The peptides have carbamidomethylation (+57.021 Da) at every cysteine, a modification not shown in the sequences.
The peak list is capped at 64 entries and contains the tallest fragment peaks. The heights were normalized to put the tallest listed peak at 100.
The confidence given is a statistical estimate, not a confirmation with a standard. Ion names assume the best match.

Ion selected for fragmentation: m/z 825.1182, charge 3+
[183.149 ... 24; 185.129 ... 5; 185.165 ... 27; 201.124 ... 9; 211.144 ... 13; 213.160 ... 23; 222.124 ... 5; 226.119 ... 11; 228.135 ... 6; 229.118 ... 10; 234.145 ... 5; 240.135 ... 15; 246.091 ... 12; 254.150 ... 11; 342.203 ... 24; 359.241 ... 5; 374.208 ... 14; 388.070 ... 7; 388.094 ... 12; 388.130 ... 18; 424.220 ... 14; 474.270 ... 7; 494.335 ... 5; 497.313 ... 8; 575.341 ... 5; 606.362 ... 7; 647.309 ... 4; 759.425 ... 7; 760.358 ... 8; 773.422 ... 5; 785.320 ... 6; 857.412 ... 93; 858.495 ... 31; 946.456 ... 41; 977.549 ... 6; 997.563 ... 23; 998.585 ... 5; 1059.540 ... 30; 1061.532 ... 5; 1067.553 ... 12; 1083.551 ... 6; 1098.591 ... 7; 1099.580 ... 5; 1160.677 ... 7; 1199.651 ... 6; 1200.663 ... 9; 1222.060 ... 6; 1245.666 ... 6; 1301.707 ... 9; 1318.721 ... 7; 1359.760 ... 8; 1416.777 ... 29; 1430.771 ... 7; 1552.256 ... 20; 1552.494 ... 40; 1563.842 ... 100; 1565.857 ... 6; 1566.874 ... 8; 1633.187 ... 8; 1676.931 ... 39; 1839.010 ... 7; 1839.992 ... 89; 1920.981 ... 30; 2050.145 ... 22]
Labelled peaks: [(222.12, "b2-H2O"), (240.14, "b2"), (342.20, "internal EVL"), (374.21, "internal PIY"), (424.22, "b4"), (474.27, "y8++"), (773.42, "y7-H2O"), (1359.76, "y12"), (1416.78, "y13"), (1563.84, "y14"), (1676.93, "y15"), (1839.99, "y16"), (2050.15, "y18")]
Interpretation: [-17.0265]-QKPSPIYIFGAEVLRPDIFATK 0.90
Elemental formula: C118H181N27O31
Monoisotopic mass: 2472.3417 Da
Precursor mass error: -3.6 ppm
Explained intensity: 35%
Backbone bonds with an ion: 8 of 21
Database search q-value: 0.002
From protein: chorismate mutase (aroH, A0A0B7GZ85)
Residues: 101-122
Measured neutral mass: 2472.333 Da

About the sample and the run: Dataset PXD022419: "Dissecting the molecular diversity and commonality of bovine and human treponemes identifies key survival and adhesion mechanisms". Experimental condition: organism: Treponema phagedenis; material: cell pellet. Proteins were proteolysed with trypsin. Which instrument? Q Exactive.